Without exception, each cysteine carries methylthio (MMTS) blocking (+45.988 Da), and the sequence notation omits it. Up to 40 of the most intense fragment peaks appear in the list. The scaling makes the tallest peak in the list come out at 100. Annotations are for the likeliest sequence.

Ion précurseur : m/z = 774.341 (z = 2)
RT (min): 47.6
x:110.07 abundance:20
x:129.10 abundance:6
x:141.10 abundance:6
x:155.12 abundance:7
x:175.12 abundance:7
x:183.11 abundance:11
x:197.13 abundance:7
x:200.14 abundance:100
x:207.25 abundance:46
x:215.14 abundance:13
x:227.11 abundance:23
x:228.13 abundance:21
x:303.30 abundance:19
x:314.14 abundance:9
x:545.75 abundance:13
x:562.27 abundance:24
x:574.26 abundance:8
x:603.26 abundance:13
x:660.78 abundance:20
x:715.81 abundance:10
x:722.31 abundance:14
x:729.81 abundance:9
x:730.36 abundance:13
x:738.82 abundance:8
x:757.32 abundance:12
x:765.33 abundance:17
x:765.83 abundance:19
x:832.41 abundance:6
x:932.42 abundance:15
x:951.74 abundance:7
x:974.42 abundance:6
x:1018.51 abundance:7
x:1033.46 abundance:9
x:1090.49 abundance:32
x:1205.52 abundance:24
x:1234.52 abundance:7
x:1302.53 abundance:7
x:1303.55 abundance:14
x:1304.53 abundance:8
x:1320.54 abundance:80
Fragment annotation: 110.07 -> immonium H, 200.14 -> a2, 227.11 -> y2, 228.13 -> b2, 314.14 -> y3, 545.75 -> y10^2+, 574.26 -> y5, 603.26 -> y11^2+, 660.78 -> y12^2+, 729.81 -> b13^2+, 730.36 -> y6, 765.33 -> p-18^2+, 765.83 -> p-17^2+, 932.42 -> y8, 974.42 -> b9, 1033.46 -> y9, 1090.49 -> y10, 1205.52 -> y11, 1234.52 -> b11, 1302.53 -> y12-18, 1303.55 -> b12-18, 1304.53 -> b12-17, 1320.54 -> y12
Call: NIDDGTSDRPYSHA
P(correct): 99%
PTMs: none
Calculated mass: 1546.6648 Da
Share of listed intensity explained: 70%
Bond coverage: 10 of 13
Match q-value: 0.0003
Species: Mus musculus
Measured neutral mass: 1546.667 Da
Termini: one end was not made by the enzyme

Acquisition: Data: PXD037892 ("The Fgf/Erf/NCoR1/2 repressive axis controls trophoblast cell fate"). Taxon: Mus musculus. The study asks how Fgf/Erk signalling inhibition in mouse trophoblast stem cells turns the repressor Erf into a partner of the NCoR1/2 co-repressor complex to drive differentiation. Flag-tagged Erf or Tbl1x was pulled down from nuclear extracts of PD0325901-treated cells and interactors were identified by mass spectrometry. These two runs are Tbl1x-3xFlag pull-downs after PD treatment. Conditions of this sample: strain: TSGFP trophoblast stem cell line; material: trophoblast stem cells; genotype: Tbl1x-3xFlag overexpression; treatment: PD0325901; dose: 3 µM; extract: anti-FLAG co-immunoprecipitation of nuclear extract, on-bead digest; method: Q Exactive HF. The sample was digested using trypsin. Fragmentation was carried out by HCD.